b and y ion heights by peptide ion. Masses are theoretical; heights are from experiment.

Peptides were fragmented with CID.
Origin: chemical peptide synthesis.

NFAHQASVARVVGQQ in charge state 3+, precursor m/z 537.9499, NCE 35
262.119,1.17 (b2+)
275.135,1.82 (y2+)
332.156,23.24 (y3+)
333.156,3.46 (b3+)
335.159,0.27 (b6++)
343.701,0.06 (y6++)
378.675,1.14 (b7++)
379.219,1.14 (y7++)
428.209,1.46 (b8++)
428.754,0.95 (y8++)
431.225,2.84 (y4+)
463.728,2.31 (b9++)
472.270,0.27 (y9++)
507.788,0.26 (y10++)
530.293,1.47 (y5+)
541.778,0.55 (b10++)
591.312,9.11 (b11++)
598.273,0.24 (b5+)
640.847,100.00 (b12++)
669.310,21.75 (b6+)
669.357,21.75 (b13++)
675.865,5.73 (y13++)
686.394,1.36 (y6+)
733.387,49.15 (b14++)
749.400,0.38 (y14++)
756.342,0.81 (b7+)
757.432,2.36 (y7+)
855.411,0.50 (b8+)
856.500,0.65 (y8+)
926.448,0.33 (b9+)
943.532,0.11 (y9+)
1014.569,0.01 (y10+)

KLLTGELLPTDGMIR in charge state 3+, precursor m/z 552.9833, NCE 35
175.119,5.42 (y1+)
178.139,0.04 (b3++)
210.125,0.28 (y3++)
242.186,1.81 (b2+)
257.173,0.64 (b5++)
288.203,6.48 (y2+)
296.150,0.85 (y5++)
355.270,3.95 (b3+)
378.237,6.43 (b7++)
395.200,100.00 (y7++)
419.243,3.09 (y3+)
434.779,31.37 (b8++)
451.742,10.18 (y8++)
456.318,5.95 (b4+)
476.265,7.41 (y4+)
483.305,7.60 (b9++)
508.284,4.19 (y9++)
513.340,4.70 (b5+)
591.292,11.68 (y5+)
591.342,11.68 (b11++)
601.316,3.04 (y11++)
619.853,3.84 (b12++)
642.382,6.78 (b6+)
685.373,5.85 (b13++)
692.340,7.21 (y6+)
708.382,4.21 (y13++)
755.466,39.45 (b7+)
764.924,10.27 (y14++)
789.392,57.81 (y7+)
868.550,77.05 (b8+)
902.476,1.12 (y8+)
965.603,0.20 (b9+)
1015.560,0.33 (y9+)
1066.651,0.06 (b10+)
1181.678,0.05 (b11+)
1369.740,0.03 (b13+)

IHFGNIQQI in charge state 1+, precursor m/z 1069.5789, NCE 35
388.219,2.97 (y3+)
398.219,6.87 (b3+)
455.240,2.58 (b4+)
501.303,1.28 (y4+)
569.283,21.09 (b5+)
615.346,1.32 (y5+)
672.367,5.08 (y6+)
682.367,81.45 (b6+)
810.426,65.48 (b7+)
819.436,48.63 (y7+)
938.484,100.00 (b8+)
956.495,32.37 (y8+)

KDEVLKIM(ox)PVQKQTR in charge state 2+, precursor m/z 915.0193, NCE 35
276.167,1.05 (y2+)
373.172,2.01 (b3+)
404.225,4.34 (y3+)
413.755,0.61 (b7++)
428.754,0.34 (y7++)
472.240,5.15 (b4+)
487.273,0.47 (b8++)
502.271,1.40 (y8++)
532.320,7.01 (y4+)
585.324,27.08 (b5+)
585.334,27.08 (b10++)
622.861,2.55 (y10++)
649.363,0.37 (b11++)
660.379,8.00 (y5+)
679.403,5.80 (y11++)
713.410,32.57 (b12++)
713.419,32.57 (b6+)
728.937,11.32 (y12++)
759.447,2.30 (y6+)
777.440,0.72 (b13++)
793.458,70.75 (y13++)
826.503,43.14 (b7+)
850.972,24.61 (y14++)
856.500,100.00 (y7+)
973.539,21.18 (b8+)
1003.535,57.71 (y8+)
1070.591,0.93 (b9+)
1116.619,48.58 (y9+)
1169.660,3.78 (b10+)
1244.714,29.93 (y10+)
1297.718,3.65 (b11+)
1357.798,12.38 (y11+)
1425.813,2.82 (b12+)
1456.867,2.16 (y12+)
1553.872,0.42 (b13+)
1585.909,0.11 (y13+)
1654.920,2.11 (b14+)
1700.936,0.39 (y14+)

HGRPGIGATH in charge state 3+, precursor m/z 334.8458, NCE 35
129.066,0.32 (y2++)
156.077,54.79 (y1+)
176.098,1.56 (b3++)
193.095,1.22 (y4++)
195.088,2.07 (b2+)
224.624,0.42 (b4++)
249.637,0.43 (y5++)
253.135,1.65 (b5++)
257.124,5.21 (y2+)
278.148,1.15 (y6++)
309.677,4.93 (b6++)
326.674,5.83 (y7++)
328.162,1.01 (y3+)
338.188,1.92 (b7++)
351.189,3.99 (b3+)
373.706,41.85 (b8++)
385.183,10.41 (y4+)
404.725,2.66 (y8++)
424.230,100.00 (b9++)
433.236,83.74 (y9++)
448.242,0.40 (b4+)
498.267,1.28 (y5+)
505.263,0.40 (b5+)
555.289,1.30 (y6+)
618.347,0.90 (b6+)
652.341,2.51 (y7+)
675.369,0.88 (b7+)
746.406,1.98 (b8+)

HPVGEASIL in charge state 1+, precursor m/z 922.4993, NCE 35
332.218,0.62 (y3+)
334.187,5.20 (b3+)
391.209,1.01 (b4+)
403.255,0.14 (y4+)
520.251,7.39 (b5+)
532.298,1.49 (y5+)
589.319,10.20 (y6+)
591.289,12.82 (b6+)
678.321,21.75 (b7+)
688.388,83.98 (y7+)
785.440,82.67 (y8+)
791.405,100.00 (b8+)

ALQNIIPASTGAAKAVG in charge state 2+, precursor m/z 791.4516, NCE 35
246.145,0.30 (y3+)
313.187,1.39 (b3+)
374.240,2.51 (y4+)
381.211,0.80 (y9++)
427.230,3.26 (b4+)
445.277,1.66 (y5+)
465.256,0.15 (y11++)
516.314,0.77 (y6+)
540.314,27.27 (b5+)
573.336,2.57 (y7+)
578.340,0.08 (y13++)
635.362,1.91 (y14++)
653.398,39.72 (b6+)
668.883,2.04 (b14++)
674.383,3.35 (y8+)
699.391,9.65 (y15++)
704.401,32.54 (b15++)
750.451,1.28 (b7+)
753.936,93.26 (b16++)
761.415,5.48 (y9+)
821.488,2.66 (b8+)
832.452,1.16 (y10+)
908.520,2.16 (b9+)
929.505,100.00 (y11+)
1009.568,1.91 (b10+)
1042.589,42.38 (y12+)
1066.589,0.87 (b11+)
1137.626,2.21 (b12+)
1155.673,3.33 (y13+)
1208.663,4.13 (b13+)
1269.716,5.50 (y14+)
1336.758,2.24 (b14+)
1397.775,0.29 (y15+)
1407.795,1.06 (b15+)

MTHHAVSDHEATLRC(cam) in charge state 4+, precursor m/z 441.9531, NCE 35
179.048,3.14 (y1+)
193.422,0.17 (b5+++)
224.620,0.22 (y3++)
226.444,0.30 (b6+++)
233.095,2.03 (b2+)
254.110,0.59 (b4++)
255.455,0.11 (b7+++)
275.144,4.64 (y4++)
289.629,2.70 (b5++)
293.797,1.07 (b8+++)
296.145,0.35 (y7+++)
310.663,0.25 (y5++)
334.487,0.75 (y8+++)
335.150,5.35 (y2+)
339.163,8.11 (b6++)
339.484,8.11 (b9+++)
363.498,0.55 (y9+++)
370.154,1.55 (b3+)
375.184,16.53 (y6++)
382.498,22.25 (b10+++)
382.679,22.25 (b7++)
406.177,27.71 (b11+++)
420.200,5.05 (y11+++)
443.714,0.09 (y7++)
448.234,5.28 (y3+)
465.886,8.17 (y12+++)
477.554,1.64 (b13+++)
501.227,1.22 (y8++)
507.213,4.49 (b4+)
508.722,10.60 (b9++)
544.743,10.01 (y9++)
545.255,100.00 (y14+++)
549.281,28.17 (y4+)
573.243,1.66 (b10++)
578.250,0.91 (b5+)
594.277,7.94 (y10++)
608.762,1.34 (b11++)
620.318,14.23 (y5+)
629.796,6.22 (y11++)
659.286,0.68 (b12++)
677.319,0.60 (b6+)
698.325,10.74 (y12++)
715.828,0.20 (b13++)
749.361,11.42 (y6+)
764.351,0.14 (b7+)
879.378,0.74 (b8+)
886.420,0.21 (y7+)
1088.479,0.04 (y9+)
1187.547,0.05 (y10+)